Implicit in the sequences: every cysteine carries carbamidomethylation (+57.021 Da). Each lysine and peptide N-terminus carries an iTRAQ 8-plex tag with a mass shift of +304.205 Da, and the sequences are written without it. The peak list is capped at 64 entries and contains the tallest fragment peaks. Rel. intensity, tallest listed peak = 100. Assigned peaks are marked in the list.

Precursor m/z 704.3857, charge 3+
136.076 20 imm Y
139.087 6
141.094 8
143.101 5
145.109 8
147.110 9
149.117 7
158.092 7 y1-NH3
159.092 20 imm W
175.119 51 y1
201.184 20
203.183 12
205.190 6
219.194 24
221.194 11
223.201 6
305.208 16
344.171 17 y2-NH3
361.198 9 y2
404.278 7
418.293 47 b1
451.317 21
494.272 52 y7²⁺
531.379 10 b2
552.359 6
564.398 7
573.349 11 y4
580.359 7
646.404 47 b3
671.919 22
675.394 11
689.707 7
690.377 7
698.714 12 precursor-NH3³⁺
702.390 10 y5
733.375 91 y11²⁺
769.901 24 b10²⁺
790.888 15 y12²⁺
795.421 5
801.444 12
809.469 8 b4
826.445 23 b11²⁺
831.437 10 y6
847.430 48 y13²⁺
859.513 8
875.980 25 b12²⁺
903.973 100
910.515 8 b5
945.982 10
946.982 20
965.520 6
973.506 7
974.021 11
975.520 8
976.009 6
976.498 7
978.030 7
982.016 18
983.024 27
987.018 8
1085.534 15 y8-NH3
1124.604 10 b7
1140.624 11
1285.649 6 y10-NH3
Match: LLDYTVDREELVWR
Match probability: 0.99
PTMs: only the fixed ones
Calculated monoisotopic mass: 2110.1366 Da
Precursor mass error: -0.6 ppm
Share of listed intensity explained: 54%
Protein's organism: Phaeodactylum tricornutum
Residues the ladder does not order: V6-D7

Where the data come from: This one is from Phaeodactylum tricornutum. Conditions of this sample: material: cells. Digestion was done with trypsin. Instrument of acquisition: LTQ Orbitrap Velos.